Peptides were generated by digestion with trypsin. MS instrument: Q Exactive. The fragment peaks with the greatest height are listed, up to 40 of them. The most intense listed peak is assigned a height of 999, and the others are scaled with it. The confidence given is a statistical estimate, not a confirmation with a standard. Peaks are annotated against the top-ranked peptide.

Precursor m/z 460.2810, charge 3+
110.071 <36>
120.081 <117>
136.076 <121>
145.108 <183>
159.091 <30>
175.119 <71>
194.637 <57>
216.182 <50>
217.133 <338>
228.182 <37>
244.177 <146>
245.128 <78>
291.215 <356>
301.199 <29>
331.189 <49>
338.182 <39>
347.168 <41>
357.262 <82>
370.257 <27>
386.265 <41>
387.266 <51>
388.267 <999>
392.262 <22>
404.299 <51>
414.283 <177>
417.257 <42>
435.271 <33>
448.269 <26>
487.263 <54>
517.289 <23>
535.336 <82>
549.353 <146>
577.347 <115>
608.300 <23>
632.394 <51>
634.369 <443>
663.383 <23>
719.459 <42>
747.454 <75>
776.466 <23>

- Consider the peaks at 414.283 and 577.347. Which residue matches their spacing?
  The step is 163.064; tyrosine (Y) has residue mass 163.063 and matches it.

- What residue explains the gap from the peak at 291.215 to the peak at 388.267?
  It works out to 97.052, which fits proline (P) (residue mass 97.053).

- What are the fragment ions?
  imm(F) (120.081) | imm(Y) (136.076) | tag ion (145.108) | y2²⁺ (194.637) | a1 (216.182) | internal PF-CO (217.133) | b1 (244.177) | internal PF (245.128) | y1 (291.215) | b2 (357.262) | y2-H2O (370.257) | y2 (388.267) | b3 (414.283) | y3 (535.336) | a4 (549.353) | b4 (577.347) | y4 (632.394) | b5 (634.369) | a6 (719.459) | b6 (747.454)

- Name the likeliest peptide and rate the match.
  [iTRAQ4plex]-VIGYGLPFPK[iTRAQ4plex]
ID confidence: confident, 99%

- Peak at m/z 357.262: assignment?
  That's b2 at m/z 357.262, in other words the first 2 residues (VI), charge 1+.